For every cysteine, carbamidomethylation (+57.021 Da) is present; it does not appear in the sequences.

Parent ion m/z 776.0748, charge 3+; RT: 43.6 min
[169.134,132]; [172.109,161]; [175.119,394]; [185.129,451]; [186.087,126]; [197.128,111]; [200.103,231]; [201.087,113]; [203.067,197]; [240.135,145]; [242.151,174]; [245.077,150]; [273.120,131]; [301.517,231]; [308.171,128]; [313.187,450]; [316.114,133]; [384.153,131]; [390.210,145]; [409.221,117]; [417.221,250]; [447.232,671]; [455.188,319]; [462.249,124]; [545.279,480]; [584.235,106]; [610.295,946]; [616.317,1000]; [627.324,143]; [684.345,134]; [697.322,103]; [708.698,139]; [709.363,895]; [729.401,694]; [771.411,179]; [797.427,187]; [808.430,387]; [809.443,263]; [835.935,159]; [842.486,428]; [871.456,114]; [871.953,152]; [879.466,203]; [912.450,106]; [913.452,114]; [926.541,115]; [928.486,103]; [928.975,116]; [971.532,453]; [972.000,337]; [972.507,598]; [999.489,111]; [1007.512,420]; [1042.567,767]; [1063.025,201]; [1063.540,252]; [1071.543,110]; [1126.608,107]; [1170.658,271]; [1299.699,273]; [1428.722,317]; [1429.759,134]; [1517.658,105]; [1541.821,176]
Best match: ALQASNAELEEKAELLAQQNR - 0.99
Mods: none; Molecular formula: C97H164N30O36; Calculated monoisotopic mass: 2325.1925 Da; Precursor error: +4.3 ppm; Share of listed intensity explained: 55%; Protein: histidine kinase (OGH68_27195, A0ABY6IFS0); Observed mass: 2325.203 Da; Residues whose order the peaks leave open: A1-L2, L9-E10, Q19-N20
Explained peaks:
616.32 → y5
1042.57 → y9
729.40 → y6
972.51 → y17++ iso1
545.28 → y4
971.53 → y8
185.13 → b2
313.19 → b3
842.49 → y7
1007.51 → y18++
175.12 → y1
972.00 → y17++
1299.70 → y11
1170.66 → y10
417.22 → y3
200.10 → internal QA
1063.03 → y19-NH3++
771.41 → y13++
1541.82 → y13
242.15 → internal LQ
172.11 → internal QA-CO
835.94 → y14++
871.95 → y15++ iso1
273.12 → internal ASN
186.09 → internal NA
871.46 → y15++
201.09 → internal AE
1071.54 → y19++
928.49 → y16++
Likely co-fragmented peptide: AVHTAFGLDSDSDEAVVYGGTGR/3 at m/z 775.37, with b3 308.17, y4 390.21, b4 409.22, y5 447.23, y6 610.30, b6 627.32, b7 684.35, y7 709.36, b8 797.43, y8 808.43, y9 879.47, b10 999.49

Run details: This sample is of Streptomyces peucetius subsp. caesius origin. Digestion: trypsin. The fragmentation method was HCD, and the measurements were made on Q Exactive HF.